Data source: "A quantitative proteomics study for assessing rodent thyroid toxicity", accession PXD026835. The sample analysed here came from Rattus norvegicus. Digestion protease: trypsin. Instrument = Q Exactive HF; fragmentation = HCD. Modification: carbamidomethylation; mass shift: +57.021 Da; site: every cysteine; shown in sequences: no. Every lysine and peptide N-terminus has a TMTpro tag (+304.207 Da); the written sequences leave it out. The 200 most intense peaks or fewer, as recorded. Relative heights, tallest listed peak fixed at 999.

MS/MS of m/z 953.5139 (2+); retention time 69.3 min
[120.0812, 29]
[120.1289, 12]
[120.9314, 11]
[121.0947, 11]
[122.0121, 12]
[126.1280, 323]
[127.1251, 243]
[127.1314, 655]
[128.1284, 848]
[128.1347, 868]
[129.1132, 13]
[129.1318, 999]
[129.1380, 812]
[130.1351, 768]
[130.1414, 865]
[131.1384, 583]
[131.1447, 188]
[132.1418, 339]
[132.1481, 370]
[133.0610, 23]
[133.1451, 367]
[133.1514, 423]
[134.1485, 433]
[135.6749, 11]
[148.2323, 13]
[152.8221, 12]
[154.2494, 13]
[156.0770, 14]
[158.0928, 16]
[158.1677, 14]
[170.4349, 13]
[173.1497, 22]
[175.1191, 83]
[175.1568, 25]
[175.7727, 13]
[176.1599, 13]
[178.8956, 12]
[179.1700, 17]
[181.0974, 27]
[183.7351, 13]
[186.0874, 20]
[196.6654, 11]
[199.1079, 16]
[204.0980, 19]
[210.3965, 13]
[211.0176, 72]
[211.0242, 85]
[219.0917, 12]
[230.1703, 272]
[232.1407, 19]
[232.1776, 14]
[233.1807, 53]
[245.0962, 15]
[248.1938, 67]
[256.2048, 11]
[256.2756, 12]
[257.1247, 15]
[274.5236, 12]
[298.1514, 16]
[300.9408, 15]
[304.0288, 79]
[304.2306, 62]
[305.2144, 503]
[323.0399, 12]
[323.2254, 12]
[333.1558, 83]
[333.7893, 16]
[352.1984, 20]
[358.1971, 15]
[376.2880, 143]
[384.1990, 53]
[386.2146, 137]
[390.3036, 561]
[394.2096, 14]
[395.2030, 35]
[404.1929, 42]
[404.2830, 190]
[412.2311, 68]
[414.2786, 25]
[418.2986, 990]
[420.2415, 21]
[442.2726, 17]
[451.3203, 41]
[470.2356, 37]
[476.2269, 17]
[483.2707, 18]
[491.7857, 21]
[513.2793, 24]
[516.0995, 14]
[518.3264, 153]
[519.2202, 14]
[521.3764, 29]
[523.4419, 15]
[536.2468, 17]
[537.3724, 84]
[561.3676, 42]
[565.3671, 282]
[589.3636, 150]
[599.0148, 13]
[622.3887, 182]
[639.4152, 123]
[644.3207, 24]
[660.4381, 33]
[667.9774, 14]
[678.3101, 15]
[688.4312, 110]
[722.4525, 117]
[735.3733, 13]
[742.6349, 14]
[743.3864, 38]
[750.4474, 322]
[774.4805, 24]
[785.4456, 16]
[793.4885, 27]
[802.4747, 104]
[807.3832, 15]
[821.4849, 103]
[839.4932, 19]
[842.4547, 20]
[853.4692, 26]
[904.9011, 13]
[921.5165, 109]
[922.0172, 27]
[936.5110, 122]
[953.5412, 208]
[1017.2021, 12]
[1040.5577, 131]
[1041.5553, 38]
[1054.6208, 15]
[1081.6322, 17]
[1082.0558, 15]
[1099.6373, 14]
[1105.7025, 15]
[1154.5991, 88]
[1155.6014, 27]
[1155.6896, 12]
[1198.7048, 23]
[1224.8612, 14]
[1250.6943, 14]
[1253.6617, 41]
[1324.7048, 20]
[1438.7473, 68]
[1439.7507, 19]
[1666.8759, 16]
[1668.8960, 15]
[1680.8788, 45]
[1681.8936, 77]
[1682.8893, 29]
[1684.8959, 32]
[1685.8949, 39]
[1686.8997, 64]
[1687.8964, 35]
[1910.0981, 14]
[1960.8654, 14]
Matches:
- VNAVNPTVVMTPM(ox)GR [probable]
- VNAVNPTVVM(ox)TPMGR [outside chance]
Elemental formula: C75[13C]7H141N21[15N]2O24S2
Calculated mass: 1905.0137 Da
Precursor mass error: -0.2 ppm
Share of listed intensity explained: 67%
Source protein: L-xylulose reductase (Dcxr, Q920P0)
Position in protein: 174-188
Taxon: Rattus norvegicus
Measured neutral mass: 1905.013 Da
Order taken from the database: P6-V8, M10-T11, P12-M13
Peak labels (top candidate): 129.1318 tag reporter | 128.1347 tag reporter | 130.1414 tag reporter | 128.1284 tag reporter | 129.1380 tag reporter | 130.1351 tag reporter | 127.1314 tag reporter | 131.1384 tag reporter | 305.2144 intact tag | 134.1485 tag reporter | 133.1514 tag reporter | 132.1481 tag reporter | 133.1451 tag reporter | 132.1418 tag reporter | 126.1280 tag reporter | 127.1251 tag reporter | 404.2830 b1 | 131.1447 tag reporter | 518.3264 b2 | 589.3636 b3 | 376.2880 a1 | 1040.5577 y10-CH4SO | 688.4312 b4 | 921.5165 precursor-CH4SO^2 | 802.4747 b5 | 1154.5991 y11-CH4SO | 175.1191 y1 | 1438.7473 y14-CH4SO | 412.2311 y4-CH4SO | 404.1929 y7^2 | 561.3676 a3 | 1253.6617 y12-CH4SO | 1041.5553 y10-CH4SO M+1 | 743.3864 y7-CH4SO | 660.4381 a4 | 1155.6014 y11-CH4SO M+1 | 922.0172 precursor-CH4SO^2 M+1 | 774.4805 a5 | 513.2793 y5-CH4SO | 644.3207 y6-CH4SO | 1198.7048 b9 | 1324.7048 y13-CH4SO | 842.4547 y8-CH4SO | 232.1407 y2 | 1439.7507 y14-CH4SO M+1 | 476.2269 y4 | 1081.6322 b8-H2O | 158.0928 y1-NH3 | 785.4456 b5-NH3 | 807.3832 y7 | 1099.6373 b8 | 129.1132 Imm-R